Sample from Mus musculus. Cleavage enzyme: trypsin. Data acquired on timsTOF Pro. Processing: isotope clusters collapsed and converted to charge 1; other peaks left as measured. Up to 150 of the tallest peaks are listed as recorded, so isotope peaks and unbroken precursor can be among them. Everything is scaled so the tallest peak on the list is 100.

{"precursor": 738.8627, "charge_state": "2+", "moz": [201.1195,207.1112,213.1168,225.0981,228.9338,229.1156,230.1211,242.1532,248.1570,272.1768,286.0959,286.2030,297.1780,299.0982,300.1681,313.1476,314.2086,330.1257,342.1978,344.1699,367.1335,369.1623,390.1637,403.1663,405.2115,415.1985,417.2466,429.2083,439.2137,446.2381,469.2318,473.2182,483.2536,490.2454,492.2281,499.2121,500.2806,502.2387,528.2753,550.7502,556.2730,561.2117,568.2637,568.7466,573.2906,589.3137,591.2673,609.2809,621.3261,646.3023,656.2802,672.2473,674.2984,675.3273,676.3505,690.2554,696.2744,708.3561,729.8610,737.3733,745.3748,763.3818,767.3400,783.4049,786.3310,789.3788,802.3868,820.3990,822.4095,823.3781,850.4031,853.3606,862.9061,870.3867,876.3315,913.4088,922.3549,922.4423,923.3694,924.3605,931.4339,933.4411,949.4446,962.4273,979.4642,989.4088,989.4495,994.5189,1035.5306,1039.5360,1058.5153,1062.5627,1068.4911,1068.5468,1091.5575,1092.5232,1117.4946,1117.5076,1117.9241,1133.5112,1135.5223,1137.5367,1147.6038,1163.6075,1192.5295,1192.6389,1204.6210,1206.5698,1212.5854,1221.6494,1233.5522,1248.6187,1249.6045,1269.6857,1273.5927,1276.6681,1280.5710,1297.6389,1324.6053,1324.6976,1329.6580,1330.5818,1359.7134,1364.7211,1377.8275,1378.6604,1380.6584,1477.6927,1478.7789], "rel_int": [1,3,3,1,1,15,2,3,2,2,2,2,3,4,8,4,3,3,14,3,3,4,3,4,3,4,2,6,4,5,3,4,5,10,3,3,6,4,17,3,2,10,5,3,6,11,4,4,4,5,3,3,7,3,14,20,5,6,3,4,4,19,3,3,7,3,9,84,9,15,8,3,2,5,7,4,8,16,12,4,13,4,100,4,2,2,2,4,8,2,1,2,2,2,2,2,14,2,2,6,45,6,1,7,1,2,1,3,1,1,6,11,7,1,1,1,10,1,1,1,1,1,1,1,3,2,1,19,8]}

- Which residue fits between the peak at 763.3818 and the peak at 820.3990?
  Gap 57.0172: glycine (G), residue mass 57.0215.

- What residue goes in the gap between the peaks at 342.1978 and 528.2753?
  The separation is 186.0775, consistent with tryptophan (W) at residue mass 186.0793.

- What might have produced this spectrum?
  VELWEGSSVDDIK
How sure: 0.99

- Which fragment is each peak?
  201.12 a2, 229.12 b2, 230.12 b2 M+1, 300.17 internal LW, 314.21 a3, 330.13 internal VDD, 342.20 b3, 429.21 internal ELW, 473.22 y4-NH3, 490.25 y4, 500.28 a4, 528.28 b4, 568.26 y10 2+, 589.31 y5, 676.35 y6, 729.86 parent-H2O 2+, 745.37 y7-H2O, 763.38 y7, 802.39 y8-H2O, 820.40 y8, 870.39 b8-H2O, 931.43 y9-H2O, 949.44 y9, 1117.51 y10-H2O, 1135.52 y10, 1248.62 y11, 1330.58 b12

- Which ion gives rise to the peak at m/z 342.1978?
  The identity of the m/z 342.1978 peak is b3: the first 3 residues (VEL), charge 1+.

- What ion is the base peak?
  The peak at m/z 949.4446 comes from y9, that is, the last 9 residues (EGSSVDDIK), charge 1+.

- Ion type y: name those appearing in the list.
  y4, y5, y6, y7, y8, y9, y10 and y11.

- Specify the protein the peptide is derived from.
  Succinyl-CoA:3-ketoacid coenzyme A transferase 2A, mitochondrial (Oxct2a, Q9JJN4), residues 485 to 497 (shared; other genes: 1).